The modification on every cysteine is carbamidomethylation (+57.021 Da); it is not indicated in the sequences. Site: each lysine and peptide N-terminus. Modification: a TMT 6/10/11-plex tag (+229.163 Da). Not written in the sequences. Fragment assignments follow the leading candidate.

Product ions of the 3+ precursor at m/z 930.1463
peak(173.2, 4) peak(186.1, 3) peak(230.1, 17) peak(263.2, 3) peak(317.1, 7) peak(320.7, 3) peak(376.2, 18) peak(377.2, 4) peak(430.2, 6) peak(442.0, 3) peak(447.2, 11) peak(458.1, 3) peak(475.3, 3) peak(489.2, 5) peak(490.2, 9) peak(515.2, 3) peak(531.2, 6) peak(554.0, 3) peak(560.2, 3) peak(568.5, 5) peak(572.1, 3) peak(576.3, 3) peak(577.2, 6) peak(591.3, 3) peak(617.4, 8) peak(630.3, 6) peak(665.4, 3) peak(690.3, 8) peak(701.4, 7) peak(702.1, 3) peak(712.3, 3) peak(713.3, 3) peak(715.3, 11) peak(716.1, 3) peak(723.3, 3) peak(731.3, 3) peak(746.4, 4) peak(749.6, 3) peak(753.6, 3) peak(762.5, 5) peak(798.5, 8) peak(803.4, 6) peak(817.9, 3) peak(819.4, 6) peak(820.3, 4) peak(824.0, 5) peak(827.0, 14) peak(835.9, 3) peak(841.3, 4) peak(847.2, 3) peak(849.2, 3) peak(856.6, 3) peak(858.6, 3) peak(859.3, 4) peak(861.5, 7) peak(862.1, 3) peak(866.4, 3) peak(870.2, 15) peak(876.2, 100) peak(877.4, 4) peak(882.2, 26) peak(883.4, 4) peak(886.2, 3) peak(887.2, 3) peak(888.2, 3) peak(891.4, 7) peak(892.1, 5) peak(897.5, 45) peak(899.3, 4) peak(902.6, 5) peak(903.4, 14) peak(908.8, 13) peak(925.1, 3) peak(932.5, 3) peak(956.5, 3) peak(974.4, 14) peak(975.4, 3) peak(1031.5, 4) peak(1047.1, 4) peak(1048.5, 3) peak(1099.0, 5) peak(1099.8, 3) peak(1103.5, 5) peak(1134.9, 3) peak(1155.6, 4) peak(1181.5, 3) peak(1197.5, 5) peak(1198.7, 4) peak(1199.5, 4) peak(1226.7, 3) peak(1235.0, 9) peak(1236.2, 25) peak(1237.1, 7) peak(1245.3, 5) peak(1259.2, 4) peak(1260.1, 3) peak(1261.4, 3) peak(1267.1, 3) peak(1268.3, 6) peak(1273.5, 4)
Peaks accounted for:
ion	m/z
b1	317.1
y1	376.2
y1 M+1	377.2
y2	447.2
b3	531.2
y3	560.2
y4	617.4
b4	630.3
b5-H2O	713.3
b11++	715.3
b5	731.3
y5	746.4
b13-H3PO4++	798.5
p-H3PO4+++	897.5
b7	974.4
b7 M+1	975.4
b8	1103.5
Putative peptide: SITVTQDEGIRPS[Phospho]TTM[Oxidation]EGLAK - 0.80 / SITVTQDEGIRPST[Phospho]TM[Oxidation]EGLAK - 0.10 / SITVTQDEGIRPSTT[Phospho]M[Oxidation]EGLAK - 0.10
Measured neutral mass: 2787.417 Da

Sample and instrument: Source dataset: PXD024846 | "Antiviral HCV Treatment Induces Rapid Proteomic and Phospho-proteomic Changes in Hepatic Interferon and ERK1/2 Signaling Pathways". Sample source (organism): Homo sapiens. The study asks how the liver proteome and phosphoproteome change when chronic hepatitis C is treated with direct-acting antivirals. Paired liver biopsies from 8 patients, taken before and immediately after treatment, were TMT-labelled and analysed for global proteins and phosphopeptides. Data were collected on Orbitrap Fusion. Fragment tolerance: 0.5 m/z.